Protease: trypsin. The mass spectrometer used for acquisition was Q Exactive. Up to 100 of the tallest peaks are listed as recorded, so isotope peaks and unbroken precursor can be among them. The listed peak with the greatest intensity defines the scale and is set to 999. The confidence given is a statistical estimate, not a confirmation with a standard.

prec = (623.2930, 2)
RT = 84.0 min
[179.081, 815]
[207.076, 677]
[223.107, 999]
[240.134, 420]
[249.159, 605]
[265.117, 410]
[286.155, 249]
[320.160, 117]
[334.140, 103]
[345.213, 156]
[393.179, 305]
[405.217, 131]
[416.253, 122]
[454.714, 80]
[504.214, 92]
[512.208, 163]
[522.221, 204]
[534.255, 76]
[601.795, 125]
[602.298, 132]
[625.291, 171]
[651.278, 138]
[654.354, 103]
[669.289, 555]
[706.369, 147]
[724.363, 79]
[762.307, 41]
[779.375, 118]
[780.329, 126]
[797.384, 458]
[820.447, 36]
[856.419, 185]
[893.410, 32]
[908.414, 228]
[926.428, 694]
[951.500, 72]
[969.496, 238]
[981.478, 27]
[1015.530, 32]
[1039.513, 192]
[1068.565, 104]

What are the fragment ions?
393.18 is y3 +MDK | 522.22 is y4 +E | 669.29 is y5 +F | 797.38 is y6 +K | 926.43 is y7 +E | 1039.51 is y8 +I | 207.08 is b1 +(carb)-Y | 320.16 is b2 +I | 724.36 is b5 +EKF | 504.21 is y4-H2O | 651.28 is y5-H2O | 779.38 is y6-H2O | 908.41 is y7-H2O | 454.71 is y7-H2O^2 | 179.08 is a1 | 534.26 is EKFE internal

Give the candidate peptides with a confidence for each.
#1 (carb)-YIEKFEMDK: very likely, 90%

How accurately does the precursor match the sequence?
Expected m/z 623.2946; deviation -2.6 ppm.